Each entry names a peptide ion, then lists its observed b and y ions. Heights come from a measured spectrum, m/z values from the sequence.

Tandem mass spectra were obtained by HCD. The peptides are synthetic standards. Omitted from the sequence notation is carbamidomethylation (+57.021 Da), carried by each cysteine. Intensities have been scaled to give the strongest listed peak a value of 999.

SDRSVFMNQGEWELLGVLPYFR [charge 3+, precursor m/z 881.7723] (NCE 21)
175.119 16 y1
322.187 18 y2
348.197 12 y5++
446.199 15 b4
482.784 28 y8++
485.251 16 y3
545.268 34 b5
582.303 573 y4
626.275 40 b11++
692.336 34 b6
695.388 428 y5
719.314 61 b12++
783.836 283 b13++
794.456 210 y6
823.377 69 b7
840.378 402 b14++
851.477 999 y7
896.920 292 b15++
910.970 19 y15++
925.431 213 b16++
937.420 31 b8
964.561 286 y8
974.965 203 b17++
1031.507 123 b18++
1065.478 28 b9
1077.646 74 y9
1206.688 54 y10
1251.542 57 b11
1392.767 16 y11
1566.664 21 b13

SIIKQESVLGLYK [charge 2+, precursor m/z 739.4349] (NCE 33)
147.113 445 y1
201.123 898 b2
310.176 643 y2
314.207 194 b3
423.260 99 y3
442.302 34 b4
480.282 475 y4
570.361 182 b5
582.835 741 y10++
593.366 285 y5
639.377 632 y11++
692.434 70 y6
699.404 96 b6
779.466 357 y7
786.436 40 b7
885.504 86 b8
908.509 536 y8
1036.567 999 y9
1055.609 138 b10
1164.662 643 y10
1168.694 132 b11
1277.746 256 y11
1331.757 40 b12

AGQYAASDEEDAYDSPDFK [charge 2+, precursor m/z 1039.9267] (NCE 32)
129.066 205 b2
147.113 93 y1
257.124 999 b3
294.181 533 y2
409.208 77 y3
420.188 320 b4
491.225 270 b5
506.261 964 y4
562.262 144 b6
593.293 949 y5
708.320 328 y6
871.383 282 y7
942.420 385 y8
1057.447 175 y9
1315.532 159 y11
1430.559 103 y12
1517.591 325 y13
1588.629 253 y14
1659.666 130 y15

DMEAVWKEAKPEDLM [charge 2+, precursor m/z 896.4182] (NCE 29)
150.058 32 y1
247.075 292 b2
263.142 43 y2
376.117 552 b3
378.169 15 y3
447.154 999 b4
507.212 11 y4
530.771 16 y9++
546.223 447 b5
604.265 739 y5
623.810 85 y10++
673.345 74 y11++
707.837 63 b12++
708.863 183 y12++
765.351 339 b13++
773.385 110 y13++
803.397 147 y7
821.893 131 b14++
838.905 129 y14++
860.397 13 b7
932.439 225 y8
989.440 182 b8
1060.534 420 y9
1188.572 236 b10
1246.614 405 y10
1345.682 84 y11
1416.719 38 y12

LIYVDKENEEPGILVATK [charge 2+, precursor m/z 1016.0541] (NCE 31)
147.113 283 y1
227.175 904 b2
248.160 466 y2
319.198 816 y3
390.239 934 b3
418.266 564 y4
489.307 132 b4
531.350 488 y5
604.334 161 b5
617.304 98 b10++
694.341 217 b12++
714.391 169 y13++
750.883 189 b13++
771.904 204 y14++
798.508 999 y8
807.425 106 b14++
821.438 156 y15++
861.472 236 b7
902.970 393 y16++
927.551 140 y9
975.515 123 b8
1104.557 150 b9
1170.636 331 y11
1233.600 491 b10
1299.679 435 y12
1387.674 145 b12
1427.774 160 y13
1542.801 205 y14

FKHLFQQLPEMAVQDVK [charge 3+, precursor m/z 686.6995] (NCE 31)
147.113 84 y1
246.181 134 y2
276.171 44 b2
361.208 46 y3
395.710 15 y7++
401.224 61 b6++
413.230 15 b3
465.253 193 b7++
489.267 109 y4
508.758 466 y9++
521.795 228 b8++
526.314 54 b4
565.300 24 y10++
570.322 16 b9++
588.335 105 y5
634.843 20 b10++
659.372 185 y6
673.382 45 b5
735.882 24 b12++
785.416 17 b13++
790.413 240 y7
801.441 52 b6
919.455 173 y8
929.499 122 b7
1016.508 999 y9
1042.583 156 b8
1129.592 17 y10

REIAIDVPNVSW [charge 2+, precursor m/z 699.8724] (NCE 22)
205.097 240 y1
286.151 4 b2
292.129 669 y2
391.198 41 y3
399.229 36 b7++
399.235 36 b3
447.756 30 b8++
470.272 26 b4
504.777 138 b9++
554.311 407 b10++
583.356 152 b5
597.828 323 b11++
602.293 746 y5
698.383 127 b6
701.362 51 y6
797.452 999 b7
816.389 39 y7
894.504 8 b8
929.473 11 y8
1000.510 7 y9
1008.547 184 b9
1107.616 527 b10
1194.648 198 b11

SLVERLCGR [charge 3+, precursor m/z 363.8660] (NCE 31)
175.119 38 y1
201.123 105 b2
232.140 26 y2
331.182 121 y5++
392.171 57 y3
395.703 200 y6++
445.237 999 y7++
501.779 93 y8++
505.255 94 y4

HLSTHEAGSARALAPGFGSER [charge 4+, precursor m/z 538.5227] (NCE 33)
175.119 131 y1
251.150 251 b2
288.648 416 b5++
298.145 48 y5++
304.162 16 y2
353.169 525 b6++
375.182 363 y7++
388.688 187 b7++
391.194 42 y3
417.199 43 b8++
439.230 132 b4
440.234 56 y13+++
444.565 55 b13+++
448.215 253 y4
468.244 143 b14+++
519.602 51 b16+++
571.620 130 y17+++
576.289 118 b5
587.632 26 b18+++
595.283 129 y5
605.303 29 y18+++
609.802 29 b12++
616.331 49 y12++
634.314 136 y19+++
652.305 283 y6
659.847 81 y13++
666.344 184 b13++
672.008 187 y20+++
688.357 686 y14++
701.863 348 b14++
705.331 20 b6
723.876 999 y15++
749.358 223 y7
778.900 151 b16++
788.397 598 y16++
820.395 46 y8
833.390 97 b8
856.927 24 y17++
907.451 24 y18++
1004.516 28 y10

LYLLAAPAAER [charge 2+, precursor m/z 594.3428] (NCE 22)
175.119 14 y1
272.148 6 y5++
277.155 831 b2
304.162 8 y2
307.666 4 y6++
343.185 2 y7++
375.199 10 y3
390.239 829 b3
399.727 22 y8++
446.236 11 y4
456.269 201 y9++
503.323 211 b4
537.801 40 y10++
543.289 757 y5
574.360 208 b5
614.326 644 y6
645.397 197 b6
685.363 999 y7
742.450 3 b7
798.447 523 y8
813.487 2 b8
884.524 3 b9
911.531 370 y9
1013.567 2 b10
1074.594 14 y10

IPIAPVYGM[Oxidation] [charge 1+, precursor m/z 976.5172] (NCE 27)
166.053 24 y1
211.144 53 b2
223.075 25 y2
324.228 40 b3
386.138 222 y3
395.265 167 b4
485.206 14 y4
492.318 54 b5
582.259 999 y5
591.386 245 b6
653.296 298 y6
754.450 143 b7
766.380 11 y7
811.471 57 b8
863.433 96 y8

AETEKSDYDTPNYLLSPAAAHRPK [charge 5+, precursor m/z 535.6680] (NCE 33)
147.113 22 y1
201.087 191 b2
244.166 71 y2
269.166 16 y4++
283.168 42 y8+++
302.135 24 b3
304.685 19 y5++
312.179 13 y9+++
340.204 62 y6++
375.722 87 y7++
400.267 52 y3
424.248 999 y8++
431.177 21 b4
467.764 543 y9++
512.288 53 y14+++
520.214 19 b9++
524.307 591 y10++
537.326 139 y4
545.970 6 y15+++
559.272 15 b5
570.738 84 b10++
580.849 187 y11++
608.363 142 y5
619.265 19 b11++
646.304 11 b6
662.380 96 y12++
676.286 34 b12++
679.400 166 y6
719.402 37 y13++
750.437 108 y7
757.818 38 b13++
761.331 33 b7
767.928 24 y14++
847.490 170 y8
924.395 28 b8
934.522 68 y9
1039.422 70 b9
1047.606 26 y10
1140.469 134 b10
1160.690 6 y11
1351.565 41 b12